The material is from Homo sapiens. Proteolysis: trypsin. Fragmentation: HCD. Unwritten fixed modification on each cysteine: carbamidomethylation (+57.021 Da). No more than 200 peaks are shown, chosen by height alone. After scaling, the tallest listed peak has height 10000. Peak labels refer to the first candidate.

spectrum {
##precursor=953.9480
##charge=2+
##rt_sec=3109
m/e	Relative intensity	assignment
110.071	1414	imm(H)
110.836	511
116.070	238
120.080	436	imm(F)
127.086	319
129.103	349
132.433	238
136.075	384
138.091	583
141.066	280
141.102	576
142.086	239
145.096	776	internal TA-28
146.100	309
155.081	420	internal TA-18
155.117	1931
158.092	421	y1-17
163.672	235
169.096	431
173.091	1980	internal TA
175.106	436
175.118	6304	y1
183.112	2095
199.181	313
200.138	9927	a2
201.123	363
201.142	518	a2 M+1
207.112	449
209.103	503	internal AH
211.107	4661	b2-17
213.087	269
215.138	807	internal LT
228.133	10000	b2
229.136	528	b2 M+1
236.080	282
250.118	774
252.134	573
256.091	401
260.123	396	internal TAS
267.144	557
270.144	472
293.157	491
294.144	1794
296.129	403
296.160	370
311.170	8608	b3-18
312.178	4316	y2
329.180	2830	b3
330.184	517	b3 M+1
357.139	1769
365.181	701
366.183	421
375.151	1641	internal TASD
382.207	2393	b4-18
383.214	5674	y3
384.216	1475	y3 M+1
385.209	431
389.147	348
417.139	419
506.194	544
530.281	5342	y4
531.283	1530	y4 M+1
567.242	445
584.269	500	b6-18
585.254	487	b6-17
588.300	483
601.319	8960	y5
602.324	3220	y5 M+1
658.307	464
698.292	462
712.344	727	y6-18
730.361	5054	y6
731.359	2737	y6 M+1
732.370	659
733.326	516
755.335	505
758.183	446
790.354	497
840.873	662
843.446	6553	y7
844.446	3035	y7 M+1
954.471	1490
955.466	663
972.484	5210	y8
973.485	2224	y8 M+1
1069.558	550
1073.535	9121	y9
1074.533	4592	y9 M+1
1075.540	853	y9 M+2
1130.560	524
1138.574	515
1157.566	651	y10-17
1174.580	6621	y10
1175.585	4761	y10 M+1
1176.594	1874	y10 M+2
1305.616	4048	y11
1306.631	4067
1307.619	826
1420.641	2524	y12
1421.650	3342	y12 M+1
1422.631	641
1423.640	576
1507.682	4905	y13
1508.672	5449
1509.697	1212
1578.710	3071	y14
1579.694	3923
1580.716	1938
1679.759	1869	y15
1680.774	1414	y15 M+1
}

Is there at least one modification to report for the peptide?
The answer is no.

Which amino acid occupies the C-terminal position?
Arginine, written R.

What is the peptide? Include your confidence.
NLTASDMTTELEAFAHR, firm, 99%

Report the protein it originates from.
Caspase-1 (CASP1, P29466), residues 205 to 221.

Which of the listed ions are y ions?
y1, y2, y3, y4, y5, y6, y7, y8, y9, y10, y11, y12, y13, y14 and y15.

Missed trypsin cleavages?
None were missed.